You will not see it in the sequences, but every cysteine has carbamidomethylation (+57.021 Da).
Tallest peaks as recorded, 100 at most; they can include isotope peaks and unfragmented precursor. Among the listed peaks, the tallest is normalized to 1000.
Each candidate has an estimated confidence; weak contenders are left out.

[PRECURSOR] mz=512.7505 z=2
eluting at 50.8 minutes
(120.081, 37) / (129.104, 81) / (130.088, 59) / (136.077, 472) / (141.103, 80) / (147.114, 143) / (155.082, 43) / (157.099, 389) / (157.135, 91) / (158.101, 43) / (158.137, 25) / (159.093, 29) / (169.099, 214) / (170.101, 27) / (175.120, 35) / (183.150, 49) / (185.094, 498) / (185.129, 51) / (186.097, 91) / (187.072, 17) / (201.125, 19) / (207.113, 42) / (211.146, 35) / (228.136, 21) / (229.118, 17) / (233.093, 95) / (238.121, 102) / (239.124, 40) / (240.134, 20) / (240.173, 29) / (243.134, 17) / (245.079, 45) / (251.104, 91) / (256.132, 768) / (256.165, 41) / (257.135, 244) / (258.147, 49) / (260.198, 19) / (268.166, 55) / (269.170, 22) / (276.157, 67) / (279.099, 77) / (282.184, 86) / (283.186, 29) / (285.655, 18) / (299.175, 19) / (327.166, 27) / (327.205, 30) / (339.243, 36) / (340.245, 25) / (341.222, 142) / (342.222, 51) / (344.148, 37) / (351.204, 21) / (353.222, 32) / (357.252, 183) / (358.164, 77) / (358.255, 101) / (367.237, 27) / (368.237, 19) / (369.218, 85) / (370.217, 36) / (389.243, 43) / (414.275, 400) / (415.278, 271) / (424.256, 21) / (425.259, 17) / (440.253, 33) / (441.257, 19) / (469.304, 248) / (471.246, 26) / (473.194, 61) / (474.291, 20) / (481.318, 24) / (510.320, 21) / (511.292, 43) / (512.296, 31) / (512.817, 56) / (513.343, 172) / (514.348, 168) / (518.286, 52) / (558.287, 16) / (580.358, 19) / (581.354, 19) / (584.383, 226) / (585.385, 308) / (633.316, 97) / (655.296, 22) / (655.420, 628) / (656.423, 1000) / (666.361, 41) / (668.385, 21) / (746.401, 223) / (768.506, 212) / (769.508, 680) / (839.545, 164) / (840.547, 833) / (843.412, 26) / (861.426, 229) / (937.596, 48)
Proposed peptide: YDLDEIEK
P(correct): 0.99
Other candidates: none
Calculated monoisotopic mass: 1023.4761 Da | Precursor error: +10.1 ppm | Cleavages seen: 7 of 7 | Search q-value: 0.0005 | Measured neutral mass: 1023.486 Da | Stretches of unproven order: none
Peaks accounted for:
y1	147.114
y2	276.157
y3	389.243
y4	518.286
y5	633.316
y6	746.401
y7	861.426
b2	279.099
y1-H2O	129.104
y1-NH3	130.088
y2-H2O	258.147
y7-H2O	843.412
a2	251.104
immonium Y	136.077
Likely co-fragmented peptide: SPAIAAVGPIK (2+, m/z 512.32): b2 185.094, b3 256.132, y2 260.198, y3 357.252, b4 369.218, y4 414.275, b5 440.253, b6 511.292, y5 513.343, y6 584.383, y7 655.420, y8 768.506, y9 839.545

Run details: Proteins were cut into peptides with trypsin. Note that the data were acquired on Orbitrap Fusion Lumos with HCD fragmentation.